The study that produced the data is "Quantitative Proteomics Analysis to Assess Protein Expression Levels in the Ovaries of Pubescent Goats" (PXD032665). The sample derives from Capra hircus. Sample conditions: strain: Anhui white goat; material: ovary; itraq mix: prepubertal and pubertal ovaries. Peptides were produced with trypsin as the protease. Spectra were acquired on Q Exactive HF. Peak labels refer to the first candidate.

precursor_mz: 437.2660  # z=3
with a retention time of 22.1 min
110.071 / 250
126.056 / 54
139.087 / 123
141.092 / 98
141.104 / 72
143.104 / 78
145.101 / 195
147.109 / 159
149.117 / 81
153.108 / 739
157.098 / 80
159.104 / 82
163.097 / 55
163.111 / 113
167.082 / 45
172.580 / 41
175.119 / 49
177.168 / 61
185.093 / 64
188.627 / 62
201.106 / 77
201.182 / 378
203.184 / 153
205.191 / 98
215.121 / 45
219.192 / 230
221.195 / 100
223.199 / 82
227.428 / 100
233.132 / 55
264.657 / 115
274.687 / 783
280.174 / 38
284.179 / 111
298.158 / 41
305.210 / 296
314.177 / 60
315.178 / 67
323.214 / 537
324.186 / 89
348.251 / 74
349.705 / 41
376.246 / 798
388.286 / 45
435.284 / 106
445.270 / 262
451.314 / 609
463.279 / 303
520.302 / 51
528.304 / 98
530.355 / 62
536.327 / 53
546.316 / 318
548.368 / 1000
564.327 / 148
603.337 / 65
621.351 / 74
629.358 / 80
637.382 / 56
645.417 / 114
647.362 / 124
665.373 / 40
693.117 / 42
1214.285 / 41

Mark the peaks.
mz,ion
451.314,y1+
548.368,y2+
274.687,y2++
645.417,y3+
323.214,y3++
376.246,b1+
463.279,b2+
564.327,b3+
665.373,b4+
530.355,y2-H2O+
445.270,b2-H2O+
546.316,b3-H2O+
647.362,b4-H2O+
348.251,a1+
435.284,a2+
536.327,a3+
637.382,a4+
305.210,intact tag

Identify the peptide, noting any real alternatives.
1) [iTRAQ8plex]-ASTTPPK[iTRAQ8plex] (confidence 99%)

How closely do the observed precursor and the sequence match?
The calculated m/z comes out at 437.2694, for an error of -7.7 ppm.

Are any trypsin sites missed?
No, none.

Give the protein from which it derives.
Ig-like domain-containing protein (A0A452F0Q6), residues 2 to 8 (shared; other genes: 3).